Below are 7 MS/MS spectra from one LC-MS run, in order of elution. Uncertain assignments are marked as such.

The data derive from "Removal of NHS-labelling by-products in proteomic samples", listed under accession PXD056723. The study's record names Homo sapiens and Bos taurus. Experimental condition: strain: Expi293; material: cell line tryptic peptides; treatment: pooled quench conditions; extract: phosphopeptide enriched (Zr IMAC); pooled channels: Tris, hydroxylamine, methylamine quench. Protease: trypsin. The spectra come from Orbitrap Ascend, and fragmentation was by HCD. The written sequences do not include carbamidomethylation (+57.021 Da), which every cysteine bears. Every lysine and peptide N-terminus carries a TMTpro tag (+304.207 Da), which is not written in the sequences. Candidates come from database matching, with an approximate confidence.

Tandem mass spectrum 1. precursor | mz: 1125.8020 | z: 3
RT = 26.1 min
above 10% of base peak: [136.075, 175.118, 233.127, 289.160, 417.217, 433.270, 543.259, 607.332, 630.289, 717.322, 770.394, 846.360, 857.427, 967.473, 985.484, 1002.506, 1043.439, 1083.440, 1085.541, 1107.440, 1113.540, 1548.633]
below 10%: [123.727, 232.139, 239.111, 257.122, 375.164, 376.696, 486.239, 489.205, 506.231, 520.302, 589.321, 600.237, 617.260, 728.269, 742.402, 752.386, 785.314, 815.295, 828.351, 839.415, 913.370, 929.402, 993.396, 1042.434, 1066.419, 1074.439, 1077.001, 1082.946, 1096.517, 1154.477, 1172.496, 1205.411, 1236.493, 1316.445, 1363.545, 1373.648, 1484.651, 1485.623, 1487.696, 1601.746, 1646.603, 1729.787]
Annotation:
175.118 y1
232.139 y2
289.160 y3
417.217 y4
728.269 y7
815.295 y8
1205.411 y11
1646.603 y15
433.270 b1
520.302 b2
607.332 b3
770.394 b4
857.427 b5
985.484 b6
1113.540 b7
1373.648 b9
1487.696 b10
1601.746 b11
1729.787 b12
486.239 y5-H3PO4
543.259 y6-H3PO4
630.289 y7-H3PO4
717.322 y8-H3PO4
846.360 y9-H3PO4
993.396 y10-H3PO4
1107.440 y11-H3PO4
1316.445 y12-NH3
1363.545 y13-H3PO4
1548.633 y15-H3PO4
1082.946 y20-H3PO4++
589.321 b3-H2O
752.386 b4-H2O
839.415 b5-H2O
967.473 b6-H2O
1096.517 b7-NH3
742.402 a4
1085.541 a7
257.122 internal-QQ
375.164 internal-PYN
489.205 internal-PYNN
617.260 internal-PYNNQ
136.075 Imm-Y
1083.440 y20-H3PO4++ iso1
Matches:
  QSSYSQQPYNNQGQQQNM(+15.99)ESSGS(+79.97)QGGR: very high

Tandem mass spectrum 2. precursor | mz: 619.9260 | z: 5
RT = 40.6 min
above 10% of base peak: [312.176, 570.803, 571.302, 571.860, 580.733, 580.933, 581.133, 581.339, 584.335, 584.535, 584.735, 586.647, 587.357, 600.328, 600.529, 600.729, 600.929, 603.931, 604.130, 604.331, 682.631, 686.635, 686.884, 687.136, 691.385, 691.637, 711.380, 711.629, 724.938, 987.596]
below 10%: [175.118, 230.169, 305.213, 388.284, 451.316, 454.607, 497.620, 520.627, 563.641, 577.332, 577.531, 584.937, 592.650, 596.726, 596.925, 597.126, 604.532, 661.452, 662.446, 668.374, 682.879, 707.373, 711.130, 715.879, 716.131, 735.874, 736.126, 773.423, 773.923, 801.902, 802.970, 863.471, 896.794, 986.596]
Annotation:
451.316 y1
661.452 y3
571.860 y7++
454.607 b6+++
497.620 b7+++
600.328 prec-H3PO4^5
305.213 tag ion
600.529 prec-H3PO4^5 iso1
600.729 prec-H3PO4^5 iso2
600.929 prec-H3PO4^5 iso3
Matches:
  RPNKQEES(+79.97)ES(+79.97)PVERPLK: high

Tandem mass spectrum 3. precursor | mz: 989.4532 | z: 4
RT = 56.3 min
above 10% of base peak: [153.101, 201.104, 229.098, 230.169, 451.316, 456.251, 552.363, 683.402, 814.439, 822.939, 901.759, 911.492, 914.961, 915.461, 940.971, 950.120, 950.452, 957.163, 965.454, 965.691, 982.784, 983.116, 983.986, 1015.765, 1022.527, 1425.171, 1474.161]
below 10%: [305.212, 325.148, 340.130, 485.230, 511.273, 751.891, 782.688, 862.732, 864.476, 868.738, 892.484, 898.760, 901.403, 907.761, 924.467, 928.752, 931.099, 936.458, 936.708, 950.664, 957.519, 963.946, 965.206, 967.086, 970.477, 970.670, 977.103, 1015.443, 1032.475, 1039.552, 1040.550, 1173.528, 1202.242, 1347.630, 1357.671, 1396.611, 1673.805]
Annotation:
451.316 y1
552.363 y2
683.402 y3
814.439 y4
911.492 y5
456.251 y5++
1039.552 y6
822.939 b9++
963.946 b11++
1032.475 b12++
1015.443 b21+++
1022.527 y6-NH3
511.273 y6-H2O++
914.961 b11-H3PO4++
305.212 tag ion
915.461 b11-H3PO4++ iso1
1040.550 y6 iso1
Matches:
  RTEEKYGGDS(+79.97)DHPS(+79.97)DGETSVQPMMTK: low
  RTEEKYGGDS(+79.97)DHPSDGETS(+79.97)VQPMMTK: very low
  RTEEKYGGDS(+79.97)DHPSDGET(+79.97)SVQPMMTK: very low
The peaks do not settle the modification site.

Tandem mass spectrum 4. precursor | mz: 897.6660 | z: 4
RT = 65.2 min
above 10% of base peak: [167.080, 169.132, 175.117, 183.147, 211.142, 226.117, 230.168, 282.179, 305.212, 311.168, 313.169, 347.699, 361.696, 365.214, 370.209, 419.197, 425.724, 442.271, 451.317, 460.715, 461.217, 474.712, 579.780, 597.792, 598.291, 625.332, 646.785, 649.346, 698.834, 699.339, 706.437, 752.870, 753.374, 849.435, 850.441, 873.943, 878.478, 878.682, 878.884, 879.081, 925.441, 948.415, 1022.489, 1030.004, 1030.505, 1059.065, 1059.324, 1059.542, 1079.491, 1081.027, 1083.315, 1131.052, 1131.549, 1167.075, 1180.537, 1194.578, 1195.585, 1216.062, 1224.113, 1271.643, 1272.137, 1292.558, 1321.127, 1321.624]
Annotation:
175.117 y1
1292.558 y11
646.785 y11++
442.271 b1
948.415 b6
474.712 b6++
579.780 b8++
1194.578 y11-H3PO4
597.792 y11-H3PO4++
752.870 y14-H3PO4++
1030.004 y19-H3PO4++
1131.052 y21-H3PO4++
1271.643 y24-H3PO4++
625.332 b4-H3PO4
313.169 b4-H3PO4++
361.696 b5-H3PO4++
850.441 b6-H3PO4
425.724 b6-H3PO4++
282.179 internal-PLA
311.168 internal-PVN
305.212 tag ion
753.374 y14-H3PO4++ iso1
1131.549 y21-H3PO4++ iso1
1195.585 y11-H3PO4 iso1
Matches:
  HGGS(+79.97)PQPLATTPLSQEPVNPPSEAS(+79.97)PTRDR: low
  HGGS(+79.97)PQPLATTPLSQEPVNPPS(+79.97)EASPTRDR: very low
  HGGS(+79.97)PQPLATTPLSQEPVNPPSEASPT(+79.97)RDR: very low
The peaks do not settle the modification site.

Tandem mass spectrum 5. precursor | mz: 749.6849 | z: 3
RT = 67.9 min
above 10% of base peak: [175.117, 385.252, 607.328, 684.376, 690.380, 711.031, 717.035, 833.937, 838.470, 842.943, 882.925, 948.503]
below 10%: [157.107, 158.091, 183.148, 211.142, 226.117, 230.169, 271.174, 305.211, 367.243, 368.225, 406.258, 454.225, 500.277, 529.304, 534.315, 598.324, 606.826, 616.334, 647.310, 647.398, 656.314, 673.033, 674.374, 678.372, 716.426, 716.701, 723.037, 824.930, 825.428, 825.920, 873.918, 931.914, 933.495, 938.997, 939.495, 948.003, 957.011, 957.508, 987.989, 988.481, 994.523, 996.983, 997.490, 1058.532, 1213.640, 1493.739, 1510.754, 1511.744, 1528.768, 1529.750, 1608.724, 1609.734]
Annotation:
175.117 y1
385.252 y3
500.277 y4
838.470 y7
406.258 b1
534.315 b2
647.398 b3
931.914 b13++
157.107 y1-H2O
158.091 y1-NH3
271.174 y2-NH3
367.243 y3-H2O
368.225 y3-NH3
994.523 y9-H3PO4
716.426 b4-H3PO4
529.304 b7-H3PO4++
656.314 b9-H3PO4++
882.925 b13-H3PO4++
987.989 b15-H3PO4++
717.035 prec-H3PO4+++
183.148 internal-PL-CO
211.142 internal-PL
226.117 internal-PQ
454.225 internal-PQLD
305.211 tag ion
Matches:
  TQLS(+79.97)QGRSS(+79.97)PQLDPLR: moderate
  TQLS(+79.97)QGRS(+79.97)SPQLDPLR: very low
The peaks do not settle the modification site.

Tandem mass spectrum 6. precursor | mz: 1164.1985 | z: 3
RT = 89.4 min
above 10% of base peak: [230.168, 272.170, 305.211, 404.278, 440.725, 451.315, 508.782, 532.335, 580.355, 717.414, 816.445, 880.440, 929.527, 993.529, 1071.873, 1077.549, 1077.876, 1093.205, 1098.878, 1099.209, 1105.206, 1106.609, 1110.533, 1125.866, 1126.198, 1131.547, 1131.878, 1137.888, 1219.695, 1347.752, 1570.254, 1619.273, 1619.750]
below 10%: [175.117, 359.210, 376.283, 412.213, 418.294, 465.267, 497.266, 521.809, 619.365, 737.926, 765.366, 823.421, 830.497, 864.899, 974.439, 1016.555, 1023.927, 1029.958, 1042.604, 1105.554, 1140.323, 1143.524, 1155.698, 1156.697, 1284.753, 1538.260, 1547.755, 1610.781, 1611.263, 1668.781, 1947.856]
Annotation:
451.315 y1
580.355 y2
717.414 y3
359.210 y3++
830.497 y4
1016.555 y6
508.782 y6++
404.278 b1
532.335 b2
619.365 b3
823.421 b5
880.440 b6
993.529 b7
1106.609 b8
1219.695 b9
1347.752 b10
765.366 y11-H3PO4++
816.445 b6-CH4SO
929.527 b7-CH4SO
1042.604 b8-CH4SO
1155.698 b9-CH4SO
376.283 a1
1131.547 prec-H3PO4+++
305.211 tag ion
1131.878 prec-H3PO4+++ iso1
1156.697 b9-CH4SO iso1
Matches:
  VQSGM(+15.99)GLILQGYES(+79.97)GS(+79.97)EEEGEIHEK: moderate
  VQSGM(+15.99)GLILQGY(+79.97)ESGS(+79.97)EEEGEIHEK: very low
  VQSGM(+15.99)GLILQGY(+79.97)ES(+79.97)GSEEEGEIHEK: very low
The peaks do not settle the modification site.

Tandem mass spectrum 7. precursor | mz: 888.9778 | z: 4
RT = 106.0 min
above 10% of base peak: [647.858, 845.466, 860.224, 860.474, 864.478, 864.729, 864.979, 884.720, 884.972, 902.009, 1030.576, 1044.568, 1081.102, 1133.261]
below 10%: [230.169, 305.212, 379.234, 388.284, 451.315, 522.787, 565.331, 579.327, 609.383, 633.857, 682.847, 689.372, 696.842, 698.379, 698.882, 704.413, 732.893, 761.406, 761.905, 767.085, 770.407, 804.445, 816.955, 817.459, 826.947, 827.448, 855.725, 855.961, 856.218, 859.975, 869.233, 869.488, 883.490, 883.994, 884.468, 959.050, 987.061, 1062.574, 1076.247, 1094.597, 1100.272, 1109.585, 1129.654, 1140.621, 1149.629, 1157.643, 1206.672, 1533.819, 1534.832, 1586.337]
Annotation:
451.315 y1
609.383 y3
816.955 y12++
845.466 y13++
902.009 y14++
987.061 y16++
1030.576 y17++
1081.102 y18++
1149.629 y19++
804.445 y20+++
696.842 b9++
1140.621 y19-H2O++
379.234 b4-H3PO4++
1044.568 b7-H3PO4
522.787 b7-H3PO4++
1157.643 b8-H3PO4
579.327 b8-H3PO4++
647.858 b9-H3PO4++
698.379 b10-H3PO4++
770.407 b12-H3PO4++
826.947 b13-H3PO4++
883.490 b14-H3PO4++
864.478 prec-H3PO4++++
884.468 prec-H2O++++
884.720 prec-NH3++++
305.212 tag ion
698.882 b10-H3PO4++ iso1
827.448 b13-H3PO4++ iso1
864.729 prec-H3PO4++++ iso1
864.979 prec-H3PO4++++ iso2
883.994 b14-H3PO4++ iso1
884.972 prec-NH3++++ iso1
Matches:
  RQVS(+79.97)ASELHTSGILGPETLRDLAQGTK: moderate
  RQVSAS(+79.97)ELHTSGILGPETLRDLAQGTK: very low
The peaks do not settle the modification site.